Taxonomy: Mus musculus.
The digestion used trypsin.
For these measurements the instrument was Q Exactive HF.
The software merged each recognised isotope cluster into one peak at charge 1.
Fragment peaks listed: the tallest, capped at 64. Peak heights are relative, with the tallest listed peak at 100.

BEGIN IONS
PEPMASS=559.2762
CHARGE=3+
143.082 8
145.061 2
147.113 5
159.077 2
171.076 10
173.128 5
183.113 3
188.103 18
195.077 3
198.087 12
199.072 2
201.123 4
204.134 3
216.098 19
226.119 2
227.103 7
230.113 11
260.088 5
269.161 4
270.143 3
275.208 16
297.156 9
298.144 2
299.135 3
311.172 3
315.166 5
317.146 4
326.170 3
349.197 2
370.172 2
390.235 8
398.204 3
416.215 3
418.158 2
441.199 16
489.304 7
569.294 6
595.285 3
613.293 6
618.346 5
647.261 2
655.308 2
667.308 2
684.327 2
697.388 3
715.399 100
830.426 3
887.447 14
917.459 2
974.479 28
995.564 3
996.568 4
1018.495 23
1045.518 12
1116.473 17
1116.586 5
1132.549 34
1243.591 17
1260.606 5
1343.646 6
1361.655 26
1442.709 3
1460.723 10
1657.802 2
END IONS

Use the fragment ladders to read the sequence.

The 3+ precursor ion, m/z 559.2762, has neutral mass 1674.807 Da.

y series, reading in from the C-terminus, initial value water plus a proton (19.018):
y1 147.113: +128.095 = K
y2 275.208: +128.095 = K
y3 390.235: +115.027 = D
y4 489.304: +99.069 = V
y5 618.346: +129.042 = E
y6 715.399: +97.053 = P
y7 830.426: +115.027 = D
y8 887.447: +57.021 = G
y9 974.479: +87.032 = S
y10 1045.518: +71.039 = A
y11 1132.549: +87.031 = S
y12 1260.606: +128.057 = Q
y13 1361.655: +101.049 = T
y14 1460.723: +99.068 = V
From the final y ion to the full peptide (MH+): 215.09 = possibly N + T, or Q + S

Reading from the N-terminal end, the b series starts at a proton (1.007):
b2 216.098: +215.091 = possibly N + T, or Q + S
b3 315.166: +99.068 = V
b4 416.215: +101.049 = T

Sequence with mass gaps: [gap 215.091]VTQSASGDPEVDKK.

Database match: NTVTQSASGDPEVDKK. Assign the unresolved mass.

The gap of 215.091 is NT, calculated 215.091.
Total: 1674.806 Da calculated, 1674.807 Da from the precursor.

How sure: firm
Peak identities: y6 715.399, y11 1132.549, y9 974.479, y13 1361.655, b2 216.098, a2 188.103, y12-NH3 1243.591, DPEV internal 441.199, y2 275.208, y8 887.447, y10 1045.518, b2-H2O 198.087, TQ internal 230.113, y14 1460.723, b3-H2O 297.156, y3 390.235, PE internal 227.103, y4 489.304, PEVDK internal 569.294, b6-H2O 613.293, y13-H2O 1343.646, TV-CO internal 173.128, b3 315.166, SGD internal 260.088, y5 618.346, y1 147.113, y12 1260.606, TV internal 201.123, TQS internal 317.146, y14-H2O 1442.709, TQS-H2O internal 299.135, TV-H2O internal 183.113, y6-H2O 697.388, b4 416.215, PEV internal 326.170, y7 830.426, b4-H2O 398.204, SA internal 159.077, y6-H2O²⁺ 349.197, b3-NH3 298.144, SG internal 145.061, b2-NH3 199.072, b7-H2O 684.327